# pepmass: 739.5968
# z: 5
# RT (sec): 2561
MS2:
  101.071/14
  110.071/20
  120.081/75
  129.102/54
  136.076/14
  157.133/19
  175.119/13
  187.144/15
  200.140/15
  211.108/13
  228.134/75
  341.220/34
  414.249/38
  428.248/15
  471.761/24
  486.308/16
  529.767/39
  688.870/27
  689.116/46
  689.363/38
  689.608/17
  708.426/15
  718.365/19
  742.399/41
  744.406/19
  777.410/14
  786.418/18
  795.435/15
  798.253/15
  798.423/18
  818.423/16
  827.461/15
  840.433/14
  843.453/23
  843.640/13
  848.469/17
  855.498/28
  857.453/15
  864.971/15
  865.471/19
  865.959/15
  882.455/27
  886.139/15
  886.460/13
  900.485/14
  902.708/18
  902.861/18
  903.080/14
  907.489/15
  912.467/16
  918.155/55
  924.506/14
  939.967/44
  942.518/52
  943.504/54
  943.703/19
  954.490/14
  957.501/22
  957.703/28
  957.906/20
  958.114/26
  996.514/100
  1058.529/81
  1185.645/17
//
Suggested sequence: FPVRGANLSPSAQNDLEVAKIMALIPDKDWNGVK [60%] / another sequence or form [40%]
Labelled peaks: immonium Q 101.071 | immonium F 120.081 | y1-H2O+ 129.102 | b8++ 428.248 | b9++ 471.761 | y9++ 529.767 | y6+ 718.365 | b7+ 742.399 | b8+ 855.498 | y25+++ 918.155 | b9-H2O+ 924.506 | b18-NH3++ 939.967 | b9+ 942.518 | y9+ 1058.529

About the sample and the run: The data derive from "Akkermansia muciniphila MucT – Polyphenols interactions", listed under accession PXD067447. The origin of the sample is Akkermansia muciniphila ATCC BAA-835. Sample details: strain: MucT (ATCC BAA-835); material: cells; medium: basal medium; treatment: vehicle control; time: 21 h. The enzyme used for digestion was trypsin. Acquired on Orbitrap Exploris 480 with HCD.